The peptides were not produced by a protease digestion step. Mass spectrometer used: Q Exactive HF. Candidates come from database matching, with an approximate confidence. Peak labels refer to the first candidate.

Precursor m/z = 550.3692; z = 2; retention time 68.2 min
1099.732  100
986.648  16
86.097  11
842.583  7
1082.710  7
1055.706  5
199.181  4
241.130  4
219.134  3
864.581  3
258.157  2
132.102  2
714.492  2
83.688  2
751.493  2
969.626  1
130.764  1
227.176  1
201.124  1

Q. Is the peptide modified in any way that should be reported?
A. None to report.

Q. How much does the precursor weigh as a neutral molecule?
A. 1098.724 Da. Working: subtract the proton mass 1.00728 from the m/z, then multiply by 2.

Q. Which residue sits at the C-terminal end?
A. Leucine or isoleucine, i.e. L/I.

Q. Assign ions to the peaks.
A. {"1099.732": "precursor", "86.097": "immonium L/I", "842.583": "y7", "241.130": "b2-NH3", "219.134": "y2", "864.581": "b7-NH3", "258.157": "b2", "132.102": "y1", "714.492": "y6", "751.493": "b6-NH3", "201.124": "y2-H2O"}

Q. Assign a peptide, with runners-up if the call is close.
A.
* TRKIRLLSL 0.99

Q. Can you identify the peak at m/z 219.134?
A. Assignment for m/z 219.134: y2, i.e. the last 2 residues (SL), charge 1+.